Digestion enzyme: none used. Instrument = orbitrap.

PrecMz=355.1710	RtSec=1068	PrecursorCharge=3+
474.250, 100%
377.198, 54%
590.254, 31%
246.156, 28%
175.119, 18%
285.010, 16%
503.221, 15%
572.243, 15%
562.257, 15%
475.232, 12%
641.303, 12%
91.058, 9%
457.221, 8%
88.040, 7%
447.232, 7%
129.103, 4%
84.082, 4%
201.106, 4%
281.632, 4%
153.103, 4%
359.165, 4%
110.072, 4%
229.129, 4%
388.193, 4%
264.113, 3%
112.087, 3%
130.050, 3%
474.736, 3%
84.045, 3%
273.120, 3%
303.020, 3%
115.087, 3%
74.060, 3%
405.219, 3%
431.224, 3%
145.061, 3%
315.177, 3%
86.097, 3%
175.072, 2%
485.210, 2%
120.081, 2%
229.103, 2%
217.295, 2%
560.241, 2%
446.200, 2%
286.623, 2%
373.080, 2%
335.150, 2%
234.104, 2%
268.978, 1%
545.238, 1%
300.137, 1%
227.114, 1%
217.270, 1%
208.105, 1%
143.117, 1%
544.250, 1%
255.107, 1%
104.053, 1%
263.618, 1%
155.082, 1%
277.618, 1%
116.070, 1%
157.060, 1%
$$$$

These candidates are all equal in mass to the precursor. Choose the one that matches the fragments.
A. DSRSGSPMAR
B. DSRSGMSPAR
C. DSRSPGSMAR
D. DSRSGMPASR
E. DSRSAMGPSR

DSRSGSPMAR, option A. Matching b and y ions: 10 for A, 7 for B, 7 for C, 6 for D and 5 for E.

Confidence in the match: 99%
Fragment matches: y1 (175.119), y2 (246.156), y3 (377.198), y4 (474.250), y8 2+ (431.224), y9 2+ (474.736), b3 (359.165), b4 (446.200), b5 (503.221), b6 (590.254), y2-NH3 (229.129), y4-NH3 (457.221), y5-NH3 (544.250), b5-H2O (485.210), b6-H2O (572.243), b6-H2O 2+ (286.623), b7-H2O 2+ (335.150), a1 (88.040), a2 (175.072), a6 (562.257), int. SG (145.061), int. PM-CO (201.106), int. PM (229.103), int. PMA (300.137), int. SRSG (388.193), imm. M (104.053), imm. R-NH3 (112.087)